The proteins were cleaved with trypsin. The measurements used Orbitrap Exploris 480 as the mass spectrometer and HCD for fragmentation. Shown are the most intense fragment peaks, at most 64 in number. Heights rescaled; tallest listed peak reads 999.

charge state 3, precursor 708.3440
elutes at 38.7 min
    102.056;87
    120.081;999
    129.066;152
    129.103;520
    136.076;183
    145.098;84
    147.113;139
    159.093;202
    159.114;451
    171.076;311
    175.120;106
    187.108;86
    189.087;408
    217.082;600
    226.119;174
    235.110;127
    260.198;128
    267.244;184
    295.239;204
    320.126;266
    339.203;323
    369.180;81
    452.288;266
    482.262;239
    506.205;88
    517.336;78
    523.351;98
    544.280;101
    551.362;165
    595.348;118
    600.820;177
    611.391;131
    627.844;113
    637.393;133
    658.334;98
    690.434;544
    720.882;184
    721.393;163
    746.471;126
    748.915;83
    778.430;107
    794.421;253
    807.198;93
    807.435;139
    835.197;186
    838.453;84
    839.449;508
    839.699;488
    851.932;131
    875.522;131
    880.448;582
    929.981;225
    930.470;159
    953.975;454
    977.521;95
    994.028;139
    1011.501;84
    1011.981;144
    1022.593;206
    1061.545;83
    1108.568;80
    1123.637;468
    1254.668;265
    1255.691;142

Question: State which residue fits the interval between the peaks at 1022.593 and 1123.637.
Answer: Gap: 101.044 | Match: threonine (T) | Residue mass: 101.048

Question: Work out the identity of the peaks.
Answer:
y1 +K: 147.113
y2 +L: 260.198
y4 +EK: 517.336
y6 +TK: 746.471
y7 +E: 875.522
y8 +F: 1022.593
y9 +T: 1123.637
y10 +M: 1254.668
y10 2+: 627.844
y11 2+ +W: 720.882
y12 2+ +F: 794.421
y13 2+ +D: 851.932
y14 2+ +G: 880.448
y15 2+ +F: 953.975
y16 2+ +D: 1011.501
b2 +TD: 217.082
y1-H2O: 129.103
a2: 189.087
internal DFG: 320.126
internal GDFW: 506.205
immonium E: 102.056
immonium F: 120.081
immonium W: 159.093

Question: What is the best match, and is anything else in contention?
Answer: TDFGDFWMTFETKEKLK 0.99